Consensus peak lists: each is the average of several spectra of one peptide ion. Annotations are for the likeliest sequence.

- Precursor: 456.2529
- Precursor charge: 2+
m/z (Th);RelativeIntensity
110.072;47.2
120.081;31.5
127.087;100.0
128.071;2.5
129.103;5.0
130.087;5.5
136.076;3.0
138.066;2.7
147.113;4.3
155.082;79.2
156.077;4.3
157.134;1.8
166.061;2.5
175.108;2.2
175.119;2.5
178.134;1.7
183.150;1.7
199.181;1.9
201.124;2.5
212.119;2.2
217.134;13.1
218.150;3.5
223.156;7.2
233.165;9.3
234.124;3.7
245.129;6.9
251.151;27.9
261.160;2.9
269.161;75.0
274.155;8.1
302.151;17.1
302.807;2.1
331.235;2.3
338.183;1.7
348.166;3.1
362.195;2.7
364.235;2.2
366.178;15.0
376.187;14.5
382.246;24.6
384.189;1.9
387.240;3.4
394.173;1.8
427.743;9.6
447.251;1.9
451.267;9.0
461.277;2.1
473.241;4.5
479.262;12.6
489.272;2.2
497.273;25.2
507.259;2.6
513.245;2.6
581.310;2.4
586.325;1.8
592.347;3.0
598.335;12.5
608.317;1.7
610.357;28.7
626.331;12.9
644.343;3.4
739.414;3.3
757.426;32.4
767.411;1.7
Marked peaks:
269.161	y2 +HL
382.246	y3 +L
497.273	y4 +D
610.357	y5 +I
757.426	y6 +F
427.743	y7²⁺ +P
155.082	b2 +GP
302.151	b3 +F
251.151	y2-H2O
364.235	y3-H2O
479.262	y4-H2O
592.347	y5-H2O
739.414	y6-H2O
127.087	a2
274.155	a3
447.251	precursor-H2O²⁺
217.134	int(PF-CO)
233.165	int(FI-CO)
245.129	int(PF)
261.160	int(FI)
366.178	int(DLH)
376.187	int(FID)
473.241	int(PFID)
489.272	int(FIDL)
586.325	int(PFIDL)
110.072	H immonium
120.081	F immonium
Match: GPFIDLHL 0.99
Modifications: none; Chemical formula: C44H66N10O11; Share of listed intensity explained: 82%; Species: Escherichia coli

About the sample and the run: The sample was obtained from Escherichia coli. For these spectra the fragmentation method was HCD.